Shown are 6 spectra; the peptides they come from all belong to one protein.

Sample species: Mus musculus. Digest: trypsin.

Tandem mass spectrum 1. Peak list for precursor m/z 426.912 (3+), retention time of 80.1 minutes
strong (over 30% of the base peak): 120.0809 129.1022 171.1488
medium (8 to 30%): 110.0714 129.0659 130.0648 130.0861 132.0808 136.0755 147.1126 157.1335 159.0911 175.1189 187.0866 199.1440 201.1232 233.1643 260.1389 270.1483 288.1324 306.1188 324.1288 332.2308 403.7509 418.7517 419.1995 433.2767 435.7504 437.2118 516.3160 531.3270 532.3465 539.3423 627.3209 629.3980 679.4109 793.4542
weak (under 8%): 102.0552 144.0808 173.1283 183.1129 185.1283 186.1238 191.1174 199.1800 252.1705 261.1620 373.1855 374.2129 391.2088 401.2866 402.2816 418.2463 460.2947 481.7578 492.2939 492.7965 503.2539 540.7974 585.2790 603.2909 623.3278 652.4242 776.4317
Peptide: VVTWNFVTK(+57.02)K 90%
Labelled peaks: F immonium = 120.0809 | y1-H2O = 129.1022 | y1-NH3 = 130.0861 | y1 = 147.1126 | W immonium = 159.0911 | a2 = 171.1488 | b2 = 199.1440 | y2 = 332.2308 | y3 = 433.2767 | y7-NH3^2 = 481.7578 | y4 = 532.3465 | y8^2 = 540.7974 | y5 = 679.4109 | y6-NH3 = 776.4317 | y6 = 793.4542

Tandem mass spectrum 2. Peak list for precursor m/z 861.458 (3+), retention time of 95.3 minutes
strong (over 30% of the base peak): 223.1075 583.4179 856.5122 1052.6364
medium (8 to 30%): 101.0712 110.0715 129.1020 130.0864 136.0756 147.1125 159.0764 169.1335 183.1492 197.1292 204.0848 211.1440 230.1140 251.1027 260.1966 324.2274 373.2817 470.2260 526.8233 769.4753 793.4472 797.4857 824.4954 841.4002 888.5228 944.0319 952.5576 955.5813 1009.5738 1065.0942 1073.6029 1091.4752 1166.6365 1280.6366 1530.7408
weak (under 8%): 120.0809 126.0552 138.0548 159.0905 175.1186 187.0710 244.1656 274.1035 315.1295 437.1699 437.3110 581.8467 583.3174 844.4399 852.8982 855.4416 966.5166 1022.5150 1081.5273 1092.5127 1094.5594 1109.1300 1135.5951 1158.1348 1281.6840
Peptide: SYN(+0.98)AQNQQRPLTQPVSGEPLLLK 98%
Labelled peaks: Q immonium = 101.0712 | y1-H2O = 129.1020 | y1-NH3 = 130.0864 | Y immonium = 136.0756 | y1 = 147.1125 | internal N(+0.98)A-CO = 159.0764 | internal PV-CO = 169.1335 | internal PL-CO = 183.1492 | internal N(+0.98)A = 187.0710 | internal PV = 197.1292 | internal PL = 211.1440 | a2 = 223.1075 | internal TQ = 230.1140 | b2 = 251.1027 | y2 = 260.1966 | internal SGE = 274.1035 | internal N(+0.98)AQ = 315.1295 | internal PLL = 324.2274 | y3 = 373.2817 | b4 = 437.1699 | internal PLLL = 437.3110 | internal PVSGE = 470.2260 | y10^2 = 526.8233 | y11-H2O^2 = 581.8467 | y5 = 583.4179 | y7 = 769.4753 | y15^2 = 824.4954 | y8 = 856.5122 | y16^2 = 888.5228 | y17-NH3^2 = 944.0319 | y17^2 = 952.5576 | y9 = 955.5813 | y18^2 = 1009.5738 | y10 = 1052.6364 | y19-NH3^2 = 1065.0942 | y19^2 = 1073.6029 | b9 = 1091.4752 | y20^2 = 1109.1300 | y21-NH3^2 = 1158.1348 | y21^2 = 1166.6365 | b13 = 1530.7408

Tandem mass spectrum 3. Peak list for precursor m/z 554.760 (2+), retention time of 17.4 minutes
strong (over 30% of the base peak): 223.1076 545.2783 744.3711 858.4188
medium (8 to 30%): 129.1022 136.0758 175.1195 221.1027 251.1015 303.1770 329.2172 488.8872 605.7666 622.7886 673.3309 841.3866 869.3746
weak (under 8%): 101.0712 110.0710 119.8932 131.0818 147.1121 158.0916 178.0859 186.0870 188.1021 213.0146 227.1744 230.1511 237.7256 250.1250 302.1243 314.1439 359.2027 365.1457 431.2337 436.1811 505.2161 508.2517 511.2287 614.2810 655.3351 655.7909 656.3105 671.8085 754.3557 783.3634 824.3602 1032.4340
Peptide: SYNAQNQQR 99%
Labelled peaks: Q immonium = 101.0712 | Y immonium = 136.0758 | y1-NH3 = 158.0916 | y1 = 175.1195 | internal NA = 186.0870 | a2 = 223.1076 | b2 = 251.1015 | y2 = 303.1770 | internal NAQ = 314.1439 | b3 = 365.1457 | y3 = 431.2337 | b4 = 436.1811 | y4 = 545.2783 | y5-NH3 = 656.3105 | y5 = 673.3309 | y6 = 744.3711 | y7-NH3 = 841.3866 | y7 = 858.4188

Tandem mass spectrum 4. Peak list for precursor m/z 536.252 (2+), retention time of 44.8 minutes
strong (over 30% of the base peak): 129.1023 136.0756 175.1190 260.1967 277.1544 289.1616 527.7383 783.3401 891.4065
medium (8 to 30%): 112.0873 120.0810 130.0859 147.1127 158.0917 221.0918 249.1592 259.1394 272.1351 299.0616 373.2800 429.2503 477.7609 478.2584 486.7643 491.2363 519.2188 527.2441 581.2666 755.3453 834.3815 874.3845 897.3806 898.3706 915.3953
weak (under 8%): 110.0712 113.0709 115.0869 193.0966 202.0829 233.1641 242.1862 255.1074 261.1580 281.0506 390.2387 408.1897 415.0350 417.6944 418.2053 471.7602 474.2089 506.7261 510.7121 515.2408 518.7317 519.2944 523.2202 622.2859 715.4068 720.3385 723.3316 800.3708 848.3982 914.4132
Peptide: YGNRYENR 99%
Labelled peaks: R-NH3 immonium = 112.0873 | Y immonium = 136.0756 | y1-NH3 = 158.0917 | y1 = 175.1190 | a2 = 193.0966 | b2 = 221.0918 | y2-NH3 = 272.1351 | y2 = 289.1616 | y6-NH3^2 = 417.6944 | y3 = 418.2053 | b4-NH3 = 474.2089 | b4 = 491.2363 | parent-H2O^2 = 527.2441 | parent-NH3^2 = 527.7383 | y4 = 581.2666 | y5-NH3 = 720.3385 | a6 = 755.3453 | b6 = 783.3401 | y6-NH3 = 834.3815 | y7-NH3 = 891.4065 | b7 = 897.3806

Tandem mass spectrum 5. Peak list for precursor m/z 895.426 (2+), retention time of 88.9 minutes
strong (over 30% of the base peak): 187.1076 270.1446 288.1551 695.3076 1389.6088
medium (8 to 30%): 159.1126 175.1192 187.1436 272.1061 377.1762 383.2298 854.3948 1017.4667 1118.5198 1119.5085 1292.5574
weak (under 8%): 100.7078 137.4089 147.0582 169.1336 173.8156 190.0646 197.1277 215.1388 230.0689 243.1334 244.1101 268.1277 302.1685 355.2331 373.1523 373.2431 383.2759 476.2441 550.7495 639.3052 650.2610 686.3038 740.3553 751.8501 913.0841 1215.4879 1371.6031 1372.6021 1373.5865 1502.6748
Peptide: SVTLPC(+71.04)TYNTYVSDR 90%
Labelled peaks: a2 = 159.1126 | y1 = 175.1192 | b2 = 187.1076 | internal TL-CO = 187.1436 | internal TL-H2O = 197.1277 | internal TL = 215.1388 | internal PC(+71.04)-CO = 244.1101 | b3-H2O = 270.1446 | internal PC(+71.04) = 272.1061 | b3 = 288.1551 | internal PC(+71.04)T = 373.1523 | y3 = 377.1762 | b4-H2O = 383.2298 | y4 = 476.2441 | y9-H2O^2 = 550.7495 | y5 = 639.3052 | internal PC(+71.04)TYN = 650.2610 | y11-H2O^2 = 686.3038 | y11^2 = 695.3076 | y6 = 740.3553 | y12^2 = 751.8501 | y7 = 854.3948 | y8 = 1017.4667 | y9 = 1118.5198 | y10 = 1292.5574 | y11-H2O = 1371.6031 | y11-NH3 = 1372.6021 | y11 = 1389.6088 | y12 = 1502.6748

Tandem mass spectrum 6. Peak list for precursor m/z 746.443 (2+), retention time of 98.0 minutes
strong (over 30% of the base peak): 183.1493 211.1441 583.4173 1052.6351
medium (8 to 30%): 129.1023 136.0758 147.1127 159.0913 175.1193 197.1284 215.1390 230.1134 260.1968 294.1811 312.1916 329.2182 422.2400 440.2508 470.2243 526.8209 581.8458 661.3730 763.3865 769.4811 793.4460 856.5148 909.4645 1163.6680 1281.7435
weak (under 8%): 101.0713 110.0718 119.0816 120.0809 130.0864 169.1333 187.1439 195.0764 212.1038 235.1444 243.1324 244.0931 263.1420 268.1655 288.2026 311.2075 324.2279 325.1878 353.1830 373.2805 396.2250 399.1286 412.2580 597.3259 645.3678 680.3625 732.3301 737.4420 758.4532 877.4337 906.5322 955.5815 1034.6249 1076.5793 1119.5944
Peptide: PLTQPVSGEPLLLK 99%
Labelled peaks: Q immonium = 101.0713 | y1-H2O = 129.1023 | y1-NH3 = 130.0864 | y1 = 147.1127 | internal PV-CO = 169.1333 | a2 = 183.1493 | internal LT-CO = 187.1439 | internal PV = 197.1284 | b2 = 211.1441 | internal TQ-H2O = 212.1038 | internal LT = 215.1390 | internal TQ = 230.1134 | y2 = 260.1968 | b3-H2O = 294.1811 | b3 = 312.1916 | internal PLL = 324.2279 | internal QPV = 325.1878 | y3 = 373.2805 | a4 = 412.2580 | b4-H2O = 422.2400 | b4 = 440.2508 | internal PVSGE = 470.2243 | y10^2 = 526.8209 | y11-H2O^2 = 581.8458 | y5 = 583.4173 | parent-H2O^2 = 737.4420 | y7 = 769.4811 | y8 = 856.5148 | b9 = 909.4645 | y9 = 955.5815 | y10-H2O = 1034.6249 | y10 = 1052.6351 | b11 = 1119.5944 | y11-NH3 = 1163.6680 | y12 = 1281.7435

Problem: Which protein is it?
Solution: Cell surface A33 antigen (Gpa33, Q9JKA5).

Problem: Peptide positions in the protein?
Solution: SVTLPCTYNTYVSDR (38-52), VVTWNFVTKK (69-78), YGNRYENR (81-88), SYNAQNQQR (177-185), SYNAQNQQRPLTQPVSGEPLLLK (177-199), PLTQPVSGEPLLLK (186-199).

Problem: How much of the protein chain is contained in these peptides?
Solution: 56 of 319 residues, which is 18%.